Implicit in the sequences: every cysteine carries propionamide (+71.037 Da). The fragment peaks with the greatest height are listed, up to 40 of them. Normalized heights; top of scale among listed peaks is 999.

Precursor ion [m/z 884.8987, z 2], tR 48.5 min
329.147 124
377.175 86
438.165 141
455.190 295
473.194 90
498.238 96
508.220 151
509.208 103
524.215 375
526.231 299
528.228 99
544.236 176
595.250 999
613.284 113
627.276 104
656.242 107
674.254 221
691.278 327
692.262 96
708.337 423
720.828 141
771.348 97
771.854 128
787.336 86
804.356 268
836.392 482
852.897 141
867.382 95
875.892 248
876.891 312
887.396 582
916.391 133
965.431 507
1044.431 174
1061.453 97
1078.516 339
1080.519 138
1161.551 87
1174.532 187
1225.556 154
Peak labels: no assignments
Suggested sequence: no peptide assigned

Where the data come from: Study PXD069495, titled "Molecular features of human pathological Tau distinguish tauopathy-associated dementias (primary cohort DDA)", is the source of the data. Sample from Homo sapiens. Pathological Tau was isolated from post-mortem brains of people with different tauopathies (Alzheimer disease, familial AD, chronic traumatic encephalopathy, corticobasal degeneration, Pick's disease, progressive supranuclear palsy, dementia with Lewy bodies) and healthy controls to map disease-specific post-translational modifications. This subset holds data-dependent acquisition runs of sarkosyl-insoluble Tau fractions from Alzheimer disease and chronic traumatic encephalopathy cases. Sample conditions: material: cerebral cortex; clinical group: chronic traumatic encephalopathy; extract: sarkosyl-insoluble fraction. The digestion used trypsin. The measurements were made on timsTOF Pro.